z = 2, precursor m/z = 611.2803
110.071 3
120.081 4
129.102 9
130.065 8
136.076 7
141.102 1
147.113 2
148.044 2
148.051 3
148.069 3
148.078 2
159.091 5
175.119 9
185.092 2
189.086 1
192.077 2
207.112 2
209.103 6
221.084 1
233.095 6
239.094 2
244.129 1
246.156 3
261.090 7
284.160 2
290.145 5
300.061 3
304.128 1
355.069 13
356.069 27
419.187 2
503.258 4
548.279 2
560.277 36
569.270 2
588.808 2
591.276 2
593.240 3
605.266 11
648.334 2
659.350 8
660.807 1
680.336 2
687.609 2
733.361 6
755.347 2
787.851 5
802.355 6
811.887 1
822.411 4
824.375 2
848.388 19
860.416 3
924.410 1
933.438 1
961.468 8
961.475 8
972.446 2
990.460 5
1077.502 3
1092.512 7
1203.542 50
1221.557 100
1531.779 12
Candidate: EMIDKWEDR
ID confidence: 99%
Modified residues: none
Formula: C52H80N14O18S
Precursor mass error: -2.9 ppm
Share of listed intensity explained: 40%
Cleavages seen: 8 of 8
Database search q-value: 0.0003
Residues the ladder does not order: none
Explained peaks: y1 (175.119); y2 (290.145); y3 (419.187); y4 (605.266); y5 (733.361); y6 (848.388); y7 (961.475); y8 (1092.512); b2 (261.090); a2 (233.095); p (1221.557); imm W (159.091)

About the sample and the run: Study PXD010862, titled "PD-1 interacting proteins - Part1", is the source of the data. Sample species: Mus musculus. Recorded for this sample: material: CD4+ effector T cells; extract: Strep-Tactin affinity purification of PD-1 complexes. Enzyme: trypsin. Acquisition instrument: Orbitrap Fusion Lumos. Fragments with a clear isotope pattern were recalculated as singly charged ions.